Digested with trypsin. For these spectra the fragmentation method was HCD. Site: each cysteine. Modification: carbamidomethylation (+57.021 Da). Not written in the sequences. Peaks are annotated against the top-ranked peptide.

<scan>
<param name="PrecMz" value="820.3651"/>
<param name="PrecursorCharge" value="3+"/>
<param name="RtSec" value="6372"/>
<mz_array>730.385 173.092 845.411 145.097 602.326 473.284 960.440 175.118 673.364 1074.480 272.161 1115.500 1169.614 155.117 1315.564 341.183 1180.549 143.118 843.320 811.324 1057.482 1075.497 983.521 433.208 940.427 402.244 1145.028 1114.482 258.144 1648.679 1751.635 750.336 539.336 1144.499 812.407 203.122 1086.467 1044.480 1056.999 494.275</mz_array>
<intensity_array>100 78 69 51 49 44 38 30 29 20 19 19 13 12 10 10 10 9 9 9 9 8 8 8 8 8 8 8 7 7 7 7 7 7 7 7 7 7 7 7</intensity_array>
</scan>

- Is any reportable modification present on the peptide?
  Yes, it carries deamidation on N16.

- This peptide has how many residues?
  23 amino acid residues.

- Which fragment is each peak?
  145.097 -> a2, 173.092 -> b2, 175.118 -> y1, 258.144 -> AVS internal, 272.161 -> b3, 341.183 -> b4-H2O, 402.244 -> y3, 473.284 -> y4, 602.326 -> y5, 673.364 -> y6, 730.385 -> y7, 750.336 -> b14 2+, 845.411 -> y8, 960.440 -> y9, 1074.480 -> y10, 1648.679 -> y15

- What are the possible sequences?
  TAVSLMAHWDSDANDN(+0.98)GAEANLR [99%]